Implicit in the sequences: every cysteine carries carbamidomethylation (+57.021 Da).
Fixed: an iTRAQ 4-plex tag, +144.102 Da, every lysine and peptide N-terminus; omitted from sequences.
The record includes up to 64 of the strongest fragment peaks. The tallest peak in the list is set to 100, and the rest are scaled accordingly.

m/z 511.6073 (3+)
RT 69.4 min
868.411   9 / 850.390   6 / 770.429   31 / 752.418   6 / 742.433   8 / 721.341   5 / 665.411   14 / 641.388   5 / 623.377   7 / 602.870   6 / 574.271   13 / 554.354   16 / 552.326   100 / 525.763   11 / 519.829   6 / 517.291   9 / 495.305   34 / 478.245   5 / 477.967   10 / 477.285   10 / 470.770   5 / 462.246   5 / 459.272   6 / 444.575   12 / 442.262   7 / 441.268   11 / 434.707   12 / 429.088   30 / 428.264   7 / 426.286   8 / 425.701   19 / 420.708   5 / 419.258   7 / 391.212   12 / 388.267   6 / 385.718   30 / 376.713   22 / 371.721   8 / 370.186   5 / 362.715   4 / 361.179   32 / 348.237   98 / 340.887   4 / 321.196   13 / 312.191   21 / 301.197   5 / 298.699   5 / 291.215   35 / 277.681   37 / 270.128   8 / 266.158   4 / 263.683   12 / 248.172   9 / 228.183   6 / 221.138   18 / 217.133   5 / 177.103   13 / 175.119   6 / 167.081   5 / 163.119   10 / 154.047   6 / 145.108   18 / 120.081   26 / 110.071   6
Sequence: RAS[+79.9663]LSEIGFGK
Estimated confidence: very high
Modifications: phosphorylation on S3
Chemical formula: C59[13C]6H110N17[15N]2O21P
Calculated monoisotopic mass: 1531.8003 Da
Precursor error: -0.2 ppm
Cleavages seen: 7 of 10
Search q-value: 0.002
Ions assigned: 120.081: immonium F, 145.108: tag ion, 221.138: b3-H3PO4 2+, 270.128: b3 2+, 277.681: b4-H3PO4 2+, 291.215: y1, 321.196: b5-H3PO4 2+, 348.237: y2, 361.179: b5-H2O 2+, 370.186: b5 2+, 385.718: b6-H3PO4 2+, 425.701: b6-H2O 2+, 434.707: b6 2+, 441.268: b3-H3PO4, 442.262: b7-H3PO4 2+, 470.770: b8-H3PO4 2+, 495.305: y3, 552.326: y4, 554.354: b4-H3PO4, 641.388: b5-H3PO4, 665.411: y5, 770.429: b6-H3PO4, 850.390: b6-H2O, 868.411: b6

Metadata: Species sampled: Homo sapiens. Sample details: strain: HCT116; material: cells; extract: IMAC phosphopeptide enrichment; itraq mix: metastatic clone (116, 117) and non-metastatic parent clone (114, 115). Proteins were proteolysed with trypsin. MS used: LTQ Orbitrap Velos.